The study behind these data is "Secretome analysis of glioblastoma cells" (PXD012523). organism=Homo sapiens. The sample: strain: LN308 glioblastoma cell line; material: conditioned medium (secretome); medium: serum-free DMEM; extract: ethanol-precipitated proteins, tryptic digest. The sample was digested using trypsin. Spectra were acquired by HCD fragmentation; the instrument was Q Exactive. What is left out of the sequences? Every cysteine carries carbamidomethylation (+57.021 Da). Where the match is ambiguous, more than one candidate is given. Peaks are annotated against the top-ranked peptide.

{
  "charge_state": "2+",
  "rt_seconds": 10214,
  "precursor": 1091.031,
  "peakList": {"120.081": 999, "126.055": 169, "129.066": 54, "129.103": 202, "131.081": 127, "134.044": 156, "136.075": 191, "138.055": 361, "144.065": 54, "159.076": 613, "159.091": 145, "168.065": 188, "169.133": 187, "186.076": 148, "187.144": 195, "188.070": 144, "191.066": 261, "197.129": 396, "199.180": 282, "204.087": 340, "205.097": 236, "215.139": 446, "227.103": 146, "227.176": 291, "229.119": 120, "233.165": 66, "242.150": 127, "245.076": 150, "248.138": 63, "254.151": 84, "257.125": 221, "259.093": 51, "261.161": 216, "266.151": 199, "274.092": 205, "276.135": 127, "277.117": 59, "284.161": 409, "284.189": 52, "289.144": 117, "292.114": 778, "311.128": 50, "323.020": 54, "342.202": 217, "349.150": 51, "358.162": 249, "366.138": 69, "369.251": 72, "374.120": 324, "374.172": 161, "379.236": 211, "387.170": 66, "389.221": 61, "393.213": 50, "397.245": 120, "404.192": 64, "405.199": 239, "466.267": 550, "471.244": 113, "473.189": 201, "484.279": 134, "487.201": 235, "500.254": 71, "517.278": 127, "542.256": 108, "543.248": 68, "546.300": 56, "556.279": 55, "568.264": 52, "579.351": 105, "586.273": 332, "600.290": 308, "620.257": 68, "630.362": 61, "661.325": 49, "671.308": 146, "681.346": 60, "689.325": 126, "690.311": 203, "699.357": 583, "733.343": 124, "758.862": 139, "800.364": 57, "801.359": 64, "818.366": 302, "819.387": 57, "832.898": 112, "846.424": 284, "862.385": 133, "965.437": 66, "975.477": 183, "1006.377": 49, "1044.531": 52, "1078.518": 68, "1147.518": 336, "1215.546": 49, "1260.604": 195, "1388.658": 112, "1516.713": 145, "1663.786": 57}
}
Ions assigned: 120.081 imm F; 134.044 y1; 191.066 y2; 199.180 a2; 227.176 b2; 292.114 y3; 342.202 b3; 358.162 LDE internal; 374.120 DEE internal; 389.221 QFL internal; 404.192 QQF internal; 405.199 y4; 471.244 b4; 473.189 DEEV internal; 487.201 LDEE internal; 517.278 IQQF internal; 600.290 b5; 681.346 b6-18; 699.357 b6; 846.424 b7; 1147.518 b10; 1260.604 b11; 1388.658 b12; 1516.713 b13; 1663.786 b14
Top hit: ILDEEVFEGDIQQFLITGD
Match confidence: 99%
Also possible: -
Calculated mass: 2180.0525 Da
Explained intensity: 37%
Bonds covered: 15 of 18
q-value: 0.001
Cleavage: one end was not made by the enzyme
Residues the ladder does not order: E8-D10